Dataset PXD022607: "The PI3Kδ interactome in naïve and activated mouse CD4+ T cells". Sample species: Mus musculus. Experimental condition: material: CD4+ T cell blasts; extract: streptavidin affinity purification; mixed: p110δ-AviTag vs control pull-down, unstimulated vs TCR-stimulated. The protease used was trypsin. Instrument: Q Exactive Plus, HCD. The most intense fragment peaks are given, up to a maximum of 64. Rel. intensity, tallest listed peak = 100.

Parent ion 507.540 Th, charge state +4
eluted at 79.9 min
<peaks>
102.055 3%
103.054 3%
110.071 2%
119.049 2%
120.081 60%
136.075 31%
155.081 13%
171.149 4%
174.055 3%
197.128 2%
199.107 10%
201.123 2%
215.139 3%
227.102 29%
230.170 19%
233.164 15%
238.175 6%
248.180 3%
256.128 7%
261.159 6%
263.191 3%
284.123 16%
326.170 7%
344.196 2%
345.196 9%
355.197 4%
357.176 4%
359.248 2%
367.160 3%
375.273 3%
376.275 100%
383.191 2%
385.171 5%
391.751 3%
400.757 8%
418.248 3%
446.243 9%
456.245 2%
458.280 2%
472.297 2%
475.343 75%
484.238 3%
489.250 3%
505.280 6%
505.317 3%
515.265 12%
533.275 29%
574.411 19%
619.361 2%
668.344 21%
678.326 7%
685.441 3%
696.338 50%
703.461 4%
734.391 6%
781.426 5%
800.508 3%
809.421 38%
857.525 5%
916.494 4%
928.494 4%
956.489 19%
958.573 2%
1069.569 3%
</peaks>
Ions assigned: 376.275 y1; 475.343 y2; 120.081 imm F; 696.338 b4; 809.421 b5; 136.075 imm Y; 533.275 b3; 227.102 int PE; 668.344 a4; 956.489 b6; 574.411 y3; 230.170 whole tag; 284.123 int GPE; 233.164 int LF-CO; 155.081 int GP; 515.265 b3-H2O; 199.107 int PE-CO; 446.243 b2; 345.196 b1; 400.757 y5^2+; 256.128 int TGP; 678.326 b4-H2O; 326.170 int PEV; 238.175 y2^2+; 261.159 int LF; 505.280 a3; 385.171 int TGPE; 781.426 a5; 857.525 y6; 928.494 a6; 800.508 y5; 215.139 int IT; 685.441 y4-H2O; 1069.569 b7; 391.751 y5-H2O^2+; 418.248 a2; 102.055 imm E; 359.248 y1-NH3; 383.191 int GPEV; 197.128 int IT-H2O; 958.573 y7
What it could be:
- [TMT6plex]-DTSYLFITGPEVVK[TMT6plex]: 99%
Share of listed intensity explained: 90%; Bond coverage: 12 of 13; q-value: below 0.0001; Source protein: Propionyl-CoA carboxylase beta chain, mitochondrial (Pccb, Q99MN9); Organism: Mus musculus; Precursor neutral mass: 2026.131 Da; Stretches of unproven order: P10-E11